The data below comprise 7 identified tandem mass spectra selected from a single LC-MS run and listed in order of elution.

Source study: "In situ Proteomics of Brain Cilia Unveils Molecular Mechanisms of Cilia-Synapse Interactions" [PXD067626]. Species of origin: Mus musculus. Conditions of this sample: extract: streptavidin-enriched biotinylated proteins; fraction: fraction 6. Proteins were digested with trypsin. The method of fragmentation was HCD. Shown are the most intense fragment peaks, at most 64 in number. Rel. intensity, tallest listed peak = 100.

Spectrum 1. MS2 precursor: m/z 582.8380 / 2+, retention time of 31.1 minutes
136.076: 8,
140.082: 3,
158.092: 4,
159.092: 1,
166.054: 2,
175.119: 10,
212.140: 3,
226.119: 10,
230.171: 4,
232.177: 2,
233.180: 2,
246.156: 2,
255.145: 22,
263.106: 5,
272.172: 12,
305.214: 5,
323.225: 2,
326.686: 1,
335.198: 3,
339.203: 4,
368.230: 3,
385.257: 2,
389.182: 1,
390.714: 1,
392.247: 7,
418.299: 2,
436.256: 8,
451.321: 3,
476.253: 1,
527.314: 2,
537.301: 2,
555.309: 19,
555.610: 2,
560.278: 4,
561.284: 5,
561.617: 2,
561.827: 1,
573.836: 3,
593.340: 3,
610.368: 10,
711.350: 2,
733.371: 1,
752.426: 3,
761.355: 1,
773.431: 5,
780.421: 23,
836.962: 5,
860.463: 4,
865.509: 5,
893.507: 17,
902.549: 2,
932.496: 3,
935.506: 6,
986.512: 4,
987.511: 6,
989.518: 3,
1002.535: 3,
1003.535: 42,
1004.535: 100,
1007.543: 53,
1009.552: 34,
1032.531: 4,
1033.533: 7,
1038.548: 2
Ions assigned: 175.119 -> y1 +R, 272.172 -> y2 +P, 385.257 -> y3 +L, 610.368 -> y5 +PQ, 773.431 -> y6 +Y, 392.247 -> b1 +(tmtpro)-S, 555.309 -> b2 +Y, 780.421 -> b4 +PQ, 893.507 -> b5 +L, 158.092 -> y1-NH3, 255.145 -> y2-NH3, 368.230 -> y3-NH3, 593.340 -> y5-NH3, 537.301 -> b2-H2O, 527.314 -> a2, 752.426 -> a4, 865.509 -> a5, 573.836 -> precursor-H2O^2, 339.203 -> int PQL, 389.182 -> int YPQ, 436.256 -> int PQLP, 136.076 -> imm. Y, 305.214 -> cleaved tag
Peptide: (tmtpro)-SYPQLPR
Chance of being right: 0.98
Mods: a TMTpro tag on the N-terminus | Calculated mass: 1163.6623 Da | Precursor error: -0.8 ppm | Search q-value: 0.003 | Protein's organism: Mus musculus | Specificity: one end was not made by the enzyme

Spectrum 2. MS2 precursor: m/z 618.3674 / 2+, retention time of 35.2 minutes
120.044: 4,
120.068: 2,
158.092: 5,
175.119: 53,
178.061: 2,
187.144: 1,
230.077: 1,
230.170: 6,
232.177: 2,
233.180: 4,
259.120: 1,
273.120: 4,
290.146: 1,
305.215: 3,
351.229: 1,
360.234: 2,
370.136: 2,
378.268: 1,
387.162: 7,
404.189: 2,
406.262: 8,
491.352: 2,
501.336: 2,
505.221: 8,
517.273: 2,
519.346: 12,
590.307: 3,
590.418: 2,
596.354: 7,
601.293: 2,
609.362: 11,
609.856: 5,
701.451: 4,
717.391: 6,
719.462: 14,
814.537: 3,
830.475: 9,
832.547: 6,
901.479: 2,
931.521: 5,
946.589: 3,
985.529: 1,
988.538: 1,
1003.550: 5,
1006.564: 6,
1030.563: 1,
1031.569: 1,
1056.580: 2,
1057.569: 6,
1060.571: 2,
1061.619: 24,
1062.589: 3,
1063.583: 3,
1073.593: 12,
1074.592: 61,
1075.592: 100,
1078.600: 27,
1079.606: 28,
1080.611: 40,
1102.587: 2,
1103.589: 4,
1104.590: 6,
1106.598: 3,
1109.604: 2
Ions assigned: 175.119 -> y1 +R, 290.146 -> y2 +D, 404.189 -> y3 +N, 517.273 -> y4 +L, 717.391 -> y6 +VT, 830.475 -> y7 +I, 406.262 -> b1 +(tmtpro)-T, 519.346 -> b2 +I, 719.462 -> b4 +VT, 832.547 -> b5 +L, 946.589 -> b6 +N, 1061.619 -> b7 +D, 158.092 -> y1-NH3, 273.120 -> y2-NH3, 387.162 -> y3-NH3, 601.293 -> y5-NH3, 501.336 -> b2-H2O, 701.451 -> b4-H2O, 814.537 -> b5-H2O, 378.268 -> a1, 491.352 -> a2, 590.418 -> a3, 609.362 -> precursor-H2O^2, 609.856 -> precursor-NH3^2, 305.215 -> cleaved tag
Peptide: (tmtpro)-TIVTLNDR
Chance of being right: 0.99
Mods: a TMTpro tag on the N-terminus | Calculated mass: 1234.7206 Da | Precursor error: -0.3 ppm | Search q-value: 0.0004 | Protein's organism: Mus musculus | Specificity: one end was not made by the enzyme

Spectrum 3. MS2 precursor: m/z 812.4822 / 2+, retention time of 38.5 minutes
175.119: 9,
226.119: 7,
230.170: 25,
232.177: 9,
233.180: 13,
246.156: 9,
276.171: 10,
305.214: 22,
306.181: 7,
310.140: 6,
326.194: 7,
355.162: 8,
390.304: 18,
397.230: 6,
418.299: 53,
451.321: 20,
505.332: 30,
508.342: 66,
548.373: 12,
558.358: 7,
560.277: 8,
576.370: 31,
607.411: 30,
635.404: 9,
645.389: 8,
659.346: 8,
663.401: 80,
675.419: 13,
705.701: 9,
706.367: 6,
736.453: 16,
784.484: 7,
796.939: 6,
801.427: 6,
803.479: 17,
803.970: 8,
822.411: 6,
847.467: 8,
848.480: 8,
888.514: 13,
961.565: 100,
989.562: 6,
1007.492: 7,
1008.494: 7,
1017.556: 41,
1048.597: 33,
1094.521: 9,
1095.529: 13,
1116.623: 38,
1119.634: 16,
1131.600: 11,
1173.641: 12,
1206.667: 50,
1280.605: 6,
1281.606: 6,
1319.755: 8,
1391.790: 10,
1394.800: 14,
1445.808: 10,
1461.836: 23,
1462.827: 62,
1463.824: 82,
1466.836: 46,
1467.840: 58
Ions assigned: 451.321 -> y1 +K(tmtpro), 508.342 -> y2 +G, 607.411 -> y3 +V, 736.453 -> y4 +E, 961.565 -> y6 +PQ, 1048.597 -> y7 +S, 1119.634 -> y8 +A, 1206.667 -> y9 +S, 418.299 -> b1 +(tmtpro)-L, 505.332 -> b2 +S, 576.370 -> b3 +A, 663.401 -> b4 +S, 888.514 -> b6 +PQ, 1017.556 -> b7 +E, 1116.623 -> b8 +V, 1173.641 -> b9 +G, 558.358 -> b3-H2O, 645.389 -> b4-H2O, 390.304 -> a1, 548.373 -> a3, 635.404 -> a4, 989.562 -> a7, 803.479 -> precursor-H2O^2, 803.970 -> precursor-NH3^2, 226.119 -> int PQ, 355.162 -> int PQE, 305.214 -> cleaved tag
Peptide: (tmtpro)-LSASPQEVGK(tmtpro)
Chance of being right: 0.99
Mods: a TMTpro tag on the N-terminus and a TMTpro tag on K10 | Calculated mass: 1622.9489 Da | Precursor error: +0.6 ppm | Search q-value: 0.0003 | Protein's organism: Mus musculus

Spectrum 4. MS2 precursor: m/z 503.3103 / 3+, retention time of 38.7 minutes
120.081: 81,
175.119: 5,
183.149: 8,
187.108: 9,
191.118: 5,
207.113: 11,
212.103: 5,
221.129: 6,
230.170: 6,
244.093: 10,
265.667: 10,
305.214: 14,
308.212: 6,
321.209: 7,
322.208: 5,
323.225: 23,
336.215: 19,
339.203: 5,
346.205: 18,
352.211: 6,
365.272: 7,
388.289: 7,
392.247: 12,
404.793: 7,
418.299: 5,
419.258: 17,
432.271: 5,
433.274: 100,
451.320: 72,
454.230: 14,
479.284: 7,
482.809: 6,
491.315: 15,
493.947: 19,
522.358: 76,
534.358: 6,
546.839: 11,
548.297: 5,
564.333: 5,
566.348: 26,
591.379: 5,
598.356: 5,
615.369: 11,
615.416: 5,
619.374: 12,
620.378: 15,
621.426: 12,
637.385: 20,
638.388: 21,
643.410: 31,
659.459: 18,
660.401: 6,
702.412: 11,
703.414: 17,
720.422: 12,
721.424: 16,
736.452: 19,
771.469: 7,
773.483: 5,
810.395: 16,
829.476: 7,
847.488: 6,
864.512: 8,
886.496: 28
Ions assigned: 451.320 -> y1 +K(tmtpro), 522.358 -> y2 +A, 621.426 -> y3 +V, 736.452 -> y4 +D, 864.512 -> y5 +Q, 433.274 -> b1 +(tmtpro)-Q, 643.410 -> b3 +PL, 771.469 -> b4 +Q, 886.496 -> b5 +D, 847.488 -> y5-NH3, 615.416 -> a3, 339.203 -> int PLQ, 454.230 -> int PLQD, 305.214 -> cleaved tag
Peptide: (tmtpro)-QPLQDVAK(tmtpro) as its M+1 isotope
Chance of being right: 0.99
Mods: a TMTpro tag on the N-terminus and a TMTpro tag on K8 | Calculated mass: 1505.9063 Da | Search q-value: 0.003 | Protein's organism: Mus musculus

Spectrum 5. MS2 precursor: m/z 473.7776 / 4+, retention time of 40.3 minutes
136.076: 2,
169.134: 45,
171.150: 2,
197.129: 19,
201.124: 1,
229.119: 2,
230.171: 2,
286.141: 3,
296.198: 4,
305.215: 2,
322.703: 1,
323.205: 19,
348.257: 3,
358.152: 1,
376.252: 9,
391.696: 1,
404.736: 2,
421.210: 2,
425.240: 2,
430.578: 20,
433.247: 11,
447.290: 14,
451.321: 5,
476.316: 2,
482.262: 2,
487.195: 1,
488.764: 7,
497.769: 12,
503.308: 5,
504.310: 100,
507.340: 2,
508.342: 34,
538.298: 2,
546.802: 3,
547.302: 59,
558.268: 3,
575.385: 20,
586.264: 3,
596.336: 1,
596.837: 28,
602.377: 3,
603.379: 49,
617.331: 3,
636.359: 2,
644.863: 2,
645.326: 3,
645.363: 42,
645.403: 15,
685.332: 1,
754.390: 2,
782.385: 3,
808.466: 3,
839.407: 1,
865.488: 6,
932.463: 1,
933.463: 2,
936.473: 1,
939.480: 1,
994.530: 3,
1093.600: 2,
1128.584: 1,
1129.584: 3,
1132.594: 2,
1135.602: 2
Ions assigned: 451.321 -> y1 +K(tmtpro), 508.342 -> y2 +G, 645.403 -> y3 +H, 323.205 -> y3^2, 808.466 -> y4 +Y, 404.736 -> y4^2, 865.488 -> y5 +G, 433.247 -> y5^2, 994.530 -> y6 +E, 497.769 -> y6^2, 1093.600 -> y7 +V, 547.302 -> y7^2, 596.837 -> y8^2 +V, 645.363 -> y9^2 +P, 430.578 -> y9^3, 376.252 -> b1 +(tmtpro)-A, 447.290 -> b2 +A, 504.310 -> b3 +G, 603.379 -> b4 +V, 488.764 -> y6-H2O^2, 538.298 -> y7-H2O^2, 636.359 -> y9-H2O^2, 348.257 -> a1, 476.316 -> a3, 575.385 -> a4, 169.134 -> int VP-CO, 197.129 -> int VP, 201.124 -> int VE-CO, 229.119 -> int VE, 286.141 -> int VEG, 296.198 -> int VPV, 358.152 -> int GYH, 425.240 -> int PVVE, 482.262 -> int PVVEG, 487.195 -> int EGYH, 645.326 -> int PVVEGY, 136.076 -> imm. Y, 305.215 -> cleaved tag
Peptide: (tmtpro)-AAGVPVVEGYHGK(tmtpro)
Chance of being right: 0.99
Mods: a TMTpro tag on the N-terminus and a TMTpro tag on K13 | Calculated mass: 1891.0813 Da | Precursor error: +0.0 ppm | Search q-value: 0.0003 | Protein's organism: Mus musculus | Specificity: one end was not made by the enzyme

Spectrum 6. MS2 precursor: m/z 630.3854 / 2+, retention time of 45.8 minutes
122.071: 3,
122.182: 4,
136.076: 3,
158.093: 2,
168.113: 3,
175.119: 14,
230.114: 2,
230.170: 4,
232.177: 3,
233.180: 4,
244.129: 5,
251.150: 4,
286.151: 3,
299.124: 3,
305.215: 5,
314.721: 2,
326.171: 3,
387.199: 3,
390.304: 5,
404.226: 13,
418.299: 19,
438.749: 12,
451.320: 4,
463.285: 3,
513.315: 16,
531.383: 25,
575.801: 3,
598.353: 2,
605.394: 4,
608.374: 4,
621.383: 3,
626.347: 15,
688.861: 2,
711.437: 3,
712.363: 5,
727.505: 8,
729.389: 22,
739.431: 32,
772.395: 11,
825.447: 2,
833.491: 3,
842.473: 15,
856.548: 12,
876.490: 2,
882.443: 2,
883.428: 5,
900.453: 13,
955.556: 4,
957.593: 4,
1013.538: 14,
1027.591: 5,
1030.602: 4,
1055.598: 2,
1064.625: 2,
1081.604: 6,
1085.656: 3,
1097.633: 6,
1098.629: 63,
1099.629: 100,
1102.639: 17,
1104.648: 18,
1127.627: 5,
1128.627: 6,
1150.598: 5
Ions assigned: 175.119 -> y1 +R, 404.226 -> y3 +TQ, 729.389 -> y6 +PVE, 842.473 -> y7 +L, 418.299 -> b1 +(tmtpro)-L, 531.383 -> b2 +L, 727.505 -> b4 +PV, 856.548 -> b5 +E, 957.593 -> b6 +T, 1085.656 -> b7 +Q, 158.093 -> y1-NH3, 286.151 -> y2-NH3, 387.199 -> y3-NH3, 712.363 -> y6-NH3, 825.447 -> y7-NH3, 390.304 -> a1, 621.383 -> precursor-H2O^2, 326.171 -> int PVE, 305.215 -> cleaved tag
Peptide: (tmtpro)-LLPVETQR
Chance of being right: 0.99
Mods: a TMTpro tag on the N-terminus | Calculated mass: 1258.7570 Da | Precursor error: -0.6 ppm | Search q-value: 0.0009 | Protein's organism: Mus musculus | Specificity: one end was not made by the enzyme

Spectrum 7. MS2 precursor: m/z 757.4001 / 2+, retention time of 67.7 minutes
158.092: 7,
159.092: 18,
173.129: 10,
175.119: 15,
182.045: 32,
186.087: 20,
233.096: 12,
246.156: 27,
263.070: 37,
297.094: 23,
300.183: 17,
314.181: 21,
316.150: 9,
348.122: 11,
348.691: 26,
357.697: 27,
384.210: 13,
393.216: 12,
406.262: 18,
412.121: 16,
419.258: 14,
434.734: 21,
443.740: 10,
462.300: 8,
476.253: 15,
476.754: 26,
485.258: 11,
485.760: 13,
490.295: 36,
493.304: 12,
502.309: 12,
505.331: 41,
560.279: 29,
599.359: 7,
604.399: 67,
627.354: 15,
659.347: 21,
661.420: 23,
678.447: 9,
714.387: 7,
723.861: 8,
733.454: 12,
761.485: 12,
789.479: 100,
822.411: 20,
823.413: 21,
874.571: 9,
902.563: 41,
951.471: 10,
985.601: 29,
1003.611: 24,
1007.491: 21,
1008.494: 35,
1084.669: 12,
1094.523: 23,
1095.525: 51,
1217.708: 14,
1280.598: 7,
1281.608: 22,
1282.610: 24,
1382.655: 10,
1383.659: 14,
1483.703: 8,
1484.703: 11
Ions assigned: 297.094 -> y2 +M(ox)M, 412.121 -> y3 +D, 406.262 -> b1 +(tmtpro)-T, 505.331 -> b2 +V, 604.399 -> b3 +V, 661.420 -> b4 +G, 789.479 -> b5 +Q, 902.563 -> b6 +I, 1003.611 -> b7 +T, 1217.708 -> b9 +VD, 233.096 -> y2-CH4SO, 348.122 -> y3-CH4SO, 985.601 -> b7-H2O, 1084.669 -> b8-H2O, 761.485 -> a5, 874.571 -> a6, 316.150 -> int TVD
Peptide: (tmtpro)-TVVGQITVDM(ox)M
Chance of being right: 0.90
Alternative assignments: (tmtpro)-TVVGQITVDMM(ox), probability 0.10
The fragments leave the site open.
Mods: a TMTpro tag on the N-terminus and oxidation on M10 | Calculated mass: 1512.7852 Da | Precursor error: +0.3 ppm | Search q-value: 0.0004 | Specificity: one end was not made by the enzyme